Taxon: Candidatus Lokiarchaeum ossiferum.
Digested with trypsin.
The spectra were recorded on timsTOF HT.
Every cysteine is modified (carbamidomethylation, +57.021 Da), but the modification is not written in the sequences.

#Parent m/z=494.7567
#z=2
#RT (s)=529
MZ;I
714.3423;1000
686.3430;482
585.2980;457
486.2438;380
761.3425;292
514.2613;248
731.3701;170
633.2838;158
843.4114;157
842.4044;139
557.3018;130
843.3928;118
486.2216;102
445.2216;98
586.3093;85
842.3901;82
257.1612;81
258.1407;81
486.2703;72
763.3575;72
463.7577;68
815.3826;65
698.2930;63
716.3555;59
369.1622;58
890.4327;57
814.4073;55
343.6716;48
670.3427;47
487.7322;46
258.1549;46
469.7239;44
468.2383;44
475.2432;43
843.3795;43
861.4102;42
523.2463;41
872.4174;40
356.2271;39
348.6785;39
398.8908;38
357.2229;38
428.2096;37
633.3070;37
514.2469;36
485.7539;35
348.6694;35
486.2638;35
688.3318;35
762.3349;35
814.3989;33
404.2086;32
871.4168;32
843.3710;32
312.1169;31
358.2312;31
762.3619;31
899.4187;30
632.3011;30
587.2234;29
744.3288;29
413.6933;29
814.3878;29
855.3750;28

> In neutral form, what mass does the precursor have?
Subtract 1.00728 from the m/z and multiply the result by 2: 987.499 Da.

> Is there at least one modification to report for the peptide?
No, none to report.

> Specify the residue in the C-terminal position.
Lysine, i.e. K.

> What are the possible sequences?
VREEAEQK
Confidence: 98%

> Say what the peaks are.
| m/z | ion |
|---|---|
| 257.1612 | y2-H2O |
| 258.1407 | y2-NH3 |
| 348.6694 | b6-H2O++ |
| 357.2229 | a3 |
| 404.2086 | y3 |
| 445.2216 | y7++ |
| 475.2432 | y4 |
| 485.7539 | parent-H2O++ |
| 486.2438 | parent-NH3++ |
| 486.2638 | a4 |
| 514.2613 | b4 |
| 557.3018 | a5 |
| 585.2980 | b5 |
| 686.3430 | a6 |
| 714.3423 | b6 |
| 814.4073 | a7 |
| 842.4044 | b7 |
| 871.4168 | y7-H2O |
| 872.4174 | y7-NH3 |